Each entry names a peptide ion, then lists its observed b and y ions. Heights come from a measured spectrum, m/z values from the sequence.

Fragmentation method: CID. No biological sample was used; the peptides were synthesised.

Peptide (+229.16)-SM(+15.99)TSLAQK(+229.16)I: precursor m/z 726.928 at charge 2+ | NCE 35
<pre>
• 317.202 = 140 [b1]
• 344.731 = 11 [y4^2+]
• 464.238 = 97 [b2]
• 489.360 = 430 [y2]
• 565.285 = 97 [b3]
• 568.831 = 11 [y8^2+]
• 617.418 = 430 [y3]
• 652.317 = 301 [b4]
• 661.381 = 1000 [b8^2+]
• 688.456 = 452 [y4]
• 765.401 = 183 [b5]
• 801.540 = 258 [y5]
• 836.439 = 237 [b6]
• 888.572 = 505 [y6]
• 964.497 = 183 [b7]
• 989.619 = 290 [y7]
• 1136.655 = 86 [y8]
</pre>

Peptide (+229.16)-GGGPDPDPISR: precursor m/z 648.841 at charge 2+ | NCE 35
<pre>
• 401.235 = 10 [b3]
• 472.288 = 1000 [y4]
• 613.314 = 1000 [b5]
• 684.367 = 630 [y6]
• 825.394 = 630 [b7]
</pre>

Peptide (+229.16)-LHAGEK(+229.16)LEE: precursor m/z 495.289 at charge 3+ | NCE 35
<pre>
• 240.660 = 250 [b2^2+]
• 276.179 = 100 [b3^2+]
• 304.690 = 100 [b4^2+]
• 343.254 = 100 [b1]
• 369.211 = 200 [b5^2+]
• 390.187 = 50 [y3]
• 438.747 = 450 [y5^2+]
• 467.258 = 150 [y6^2+]
• 480.313 = 800 [b2]
• 502.777 = 50 [y7^2+]
• 547.840 = 700 [b6^2+]
• 551.350 = 100 [b3]
• 571.306 = 1000 [y8^2+]
• 604.382 = 450 [b7^2+]
• 608.372 = 100 [b4]
• 668.903 = 300 [b8^2+]
• 747.445 = 100 [y4]
• 933.509 = 50 [y6]
</pre>

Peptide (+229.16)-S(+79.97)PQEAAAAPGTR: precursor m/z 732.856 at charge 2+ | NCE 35
<pre>
• 397.169 = 430 [b1]
• 430.241 = 290 [y4]
• 501.278 = 130 [y5]
• 572.315 = 90 [y6]
• 622.280 = 50 [b3]
• 643.352 = 100 [y7]
• 714.389 = 350 [y8]
• 751.323 = 110 [b4]
• 822.360 = 80 [b5]
• 843.432 = 70 [y9]
• 893.397 = 70 [b6]
• 964.434 = 110 [b7]
• 1035.471 = 240 [b8]
• 1068.543 = 1000 [y11]
</pre>

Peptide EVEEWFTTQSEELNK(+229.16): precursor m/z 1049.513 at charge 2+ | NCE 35
<pre>
• 358.161 = 100 [b3]
• 376.276 = 940 [y1]
• 487.203 = 20 [b4]
• 490.319 = 520 [y2]
• 589.317 = 30 [y8^2+]
• 603.403 = 50 [y3]
• 673.283 = 10 [b5]
• 713.375 = 20 [y10^2+]
• 732.445 = 10 [y4]
• 806.414 = 30 [y11^2+]
• 820.351 = 500 [b6]
• 861.488 = 790 [y5]
• 921.399 = 70 [b7]
• 935.457 = 30 [y13^2+]
• 948.520 = 20 [y6]
• 984.991 = 10 [y14^2+]
• 1022.447 = 1000 [b8]
• 1177.626 = 10 [y8]
• 1237.537 = 40 [b10]
• 1366.580 = 20 [b11]
• 1495.622 = 10 [b12]
• 1608.706 = 30 [b13]
• 1722.749 = 100 [b14]
• 1740.864 = 30 [y12]
• 1869.907 = 20 [y13]
</pre>

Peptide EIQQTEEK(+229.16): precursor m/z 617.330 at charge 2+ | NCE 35
<pre>
• 368.208 = 30 [y4^2+]
• 371.193 = 121 [b3]
• 376.276 = 833 [y1]
• 432.237 = 167 [y5^2+]
• 496.267 = 970 [y6^2+]
• 499.251 = 121 [b4]
• 505.318 = 879 [y2]
• 552.809 = 30 [y7^2+]
• 600.299 = 1000 [b5]
• 634.361 = 742 [y3]
• 729.341 = 167 [b6]
• 735.409 = 545 [y4]
• 858.384 = 167 [b7]
• 863.467 = 318 [y5]
• 991.526 = 30 [y6]
</pre>

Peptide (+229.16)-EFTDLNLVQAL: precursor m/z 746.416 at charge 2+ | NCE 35
<pre>
• 331.198 = 357 [y3]
• 430.266 = 143 [y4]
• 657.393 = 143 [y6]
• 835.440 = 143 [b5]
• 949.483 = 286 [b6]
• 1062.567 = 500 [b7]
• 1161.635 = 1000 [b8]
</pre>

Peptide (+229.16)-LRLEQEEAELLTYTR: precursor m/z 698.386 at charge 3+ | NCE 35
<pre>
• 250.181 = 30 [b2^2+]
• 276.167 = 30 [y2]
• 343.254 = 40 [b1]
• 371.245 = 180 [b4^2+]
• 435.274 = 90 [b5^2+]
• 439.230 = 100 [y3]
• 448.248 = 10 [y7^2+]
• 483.766 = 20 [y8^2+]
• 499.355 = 260 [b2]
• 540.278 = 320 [y4]
• 564.317 = 520 [b7^2+]
• 599.835 = 280 [b8^2+]
• 612.439 = 30 [b3]
• 653.362 = 440 [y5]
• 664.356 = 1000 [b9^2+]
• 676.838 = 200 [y11^2+]
• 720.898 = 650 [b10^2+]
• 741.482 = 40 [b4]
• 766.446 = 350 [y6]
• 777.440 = 300 [b11^2+]
• 827.964 = 170 [b12^2+]
• 869.541 = 30 [b5]
• 875.952 = 60 [y14^2+]
• 895.488 = 260 [y7]
• 909.496 = 30 [b13^2+]
• 960.020 = 150 [b14^2+]
• 966.525 = 360 [y8]
• 998.583 = 20 [b6]
• 1095.568 = 180 [y9]
• 1127.626 = 50 [b7]
• 1198.663 = 40 [b8]
• 1224.611 = 50 [y10]
• 1327.706 = 60 [b9]
• 1352.669 = 60 [y11]
• 1440.790 = 30 [b10]
• 1553.874 = 10 [b11]
</pre>

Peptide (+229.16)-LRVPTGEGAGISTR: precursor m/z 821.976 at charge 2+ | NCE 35
<pre>
• 276.167 = 10 [y2]
• 343.254 = 160 [b1]
• 363.199 = 40 [y3]
• 424.217 = 30 [y9^2+]
• 491.798 = 40 [b7^2+]
• 499.355 = 230 [b2]
• 520.309 = 40 [b8^2+]
• 533.304 = 50 [y5]
• 555.827 = 50 [b9^2+]
• 572.801 = 40 [y12^2+]
• 584.338 = 230 [b10^2+]
• 598.424 = 130 [b3]
• 604.341 = 50 [y6]
• 640.880 = 60 [b11^2+]
• 650.852 = 90 [y13^2+]
• 661.363 = 720 [y7]
• 684.396 = 150 [b12^2+]
• 695.477 = 60 [b4]
• 734.920 = 180 [b13^2+]
• 790.405 = 1000 [y8]
• 796.524 = 40 [b5]
• 847.427 = 80 [y9]
• 853.546 = 60 [b6]
• 948.474 = 100 [y10]
• 982.588 = 460 [b7]
• 1039.610 = 50 [b8]
• 1045.527 = 540 [y11]
• 1110.647 = 70 [b9]
• 1144.596 = 330 [y12]
• 1167.668 = 80 [b10]
• 1280.752 = 90 [b11]
• 1300.697 = 40 [y13]
• 1367.784 = 20 [b12]
• 1468.832 = 250 [b13]
</pre>

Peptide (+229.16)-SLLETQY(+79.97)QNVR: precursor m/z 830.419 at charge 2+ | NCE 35
<pre>
• 274.187 = 60 [y2]
• 317.202 = 270 [b1]
• 380.163 = 20 [y5^2+]
• 388.230 = 60 [y3]
• 430.286 = 550 [b2]
• 444.192 = 20 [y6^2+]
• 516.289 = 160 [y4]
• 543.370 = 660 [b3]
• 559.237 = 20 [y8^2+]
• 615.779 = 440 [y9^2+]
• 672.413 = 960 [b4]
• 759.319 = 280 [y5]
• 773.461 = 320 [b5]
• 887.377 = 80 [y6]
• 901.519 = 280 [b6]
• 988.425 = 1000 [y7]
• 1117.467 = 200 [y8]
• 1144.549 = 170 [b7]
• 1230.551 = 460 [y9]
• 1272.607 = 110 [b8]
• 1343.635 = 220 [y10]
• 1386.650 = 190 [b9]
• 1485.719 = 460 [b10]
</pre>

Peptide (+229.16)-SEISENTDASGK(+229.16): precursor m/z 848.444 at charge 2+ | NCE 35
<pre>
• 317.202 = 70 [b1]
• 376.276 = 60 [y1]
• 433.297 = 120 [y2]
• 446.245 = 370 [b2]
• 520.329 = 140 [y3]
• 559.329 = 260 [b3]
• 591.366 = 1000 [y4]
• 646.361 = 120 [b4]
• 706.393 = 130 [y5]
• 775.404 = 210 [b5]
• 807.441 = 140 [y6]
• 889.446 = 140 [b6]
• 921.484 = 290 [y7]
• 990.494 = 60 [b7]
• 1050.526 = 90 [y8]
• 1105.521 = 980 [b8]
• 1137.558 = 440 [y9]
• 1176.558 = 140 [b9]
• 1250.643 = 250 [y10]
• 1263.590 = 70 [b10]
• 1320.612 = 40 [b11]
• 1379.685 = 60 [y11]
</pre>

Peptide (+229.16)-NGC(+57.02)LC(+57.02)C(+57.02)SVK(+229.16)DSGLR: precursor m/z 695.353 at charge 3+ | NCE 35
<pre>
• 344.213 = 30 [b1]
• 345.224 = 30 [y3]
• 401.235 = 10 [b2]
• 432.257 = 720 [y4]
• 452.774 = 10 [y6^2+]
• 547.283 = 30 [y5]
• 561.265 = 60 [b3]
• 674.349 = 90 [b4]
• 769.388 = 70 [b9^2+]
• 826.902 = 1000 [b10^2+]
• 834.380 = 40 [b5]
• 842.413 = 20 [y12^2+]
• 870.923 = 210 [y13^2+]
• 904.541 = 30 [y6]
• 955.470 = 200 [b13^2+]
• 994.411 = 10 [b6]
• 1081.443 = 20 [b7]
• 1180.511 = 10 [b8]
</pre>

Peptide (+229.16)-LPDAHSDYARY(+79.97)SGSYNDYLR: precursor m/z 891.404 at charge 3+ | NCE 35
<pre>
• 288.203 = 10 [y2]
• 343.254 = 300 [b1]
• 382.219 = 20 [b5^2+]
• 425.735 = 30 [b6^2+]
• 451.266 = 440 [y3]
• 465.719 = 20 [y7^2+]
• 483.248 = 80 [b7^2+]
• 537.746 = 10 [y9^2+]
• 555.334 = 750 [b3]
• 564.780 = 30 [b8^2+]
• 566.293 = 50 [y4]
• 600.298 = 30 [b9^2+]
• 626.371 = 100 [b4]
• 659.261 = 20 [y10^2+]
• 678.349 = 100 [b10^2+]
• 680.336 = 60 [y5]
• 737.312 = 60 [y11^2+]
• 763.430 = 110 [b5]
• 772.830 = 90 [y12^2+]
• 799.864 = 60 [b11^2+]
• 843.400 = 220 [y6]
• 850.462 = 180 [b6]
• 854.362 = 790 [y13^2+]
• 871.891 = 110 [b13^2+]
• 911.875 = 80 [y14^2+]
• 915.406 = 80 [b14^2+]
• 930.432 = 80 [y7]
• 955.391 = 120 [y15^2+]
• 965.489 = 530 [b7]
• 987.453 = 130 [y8]
• 1023.921 = 60 [y16^2+]
• 1053.960 = 110 [b16^2+]
• 1059.439 = 1000 [y17^2+]
• 1074.485 = 110 [y9]
• 1111.473 = 660 [b17^2+]
• 1116.953 = 430 [y18^2+]
• 1128.552 = 30 [b8]
• 1165.479 = 610 [y19^2+]
• 1193.005 = 50 [b18^2+]
• 1199.589 = 40 [b9]
• 1249.547 = 160 [b19^2+]
• 1317.515 = 40 [y10]
• 1473.616 = 10 [y11]
• 1707.716 = 20 [y13]
</pre>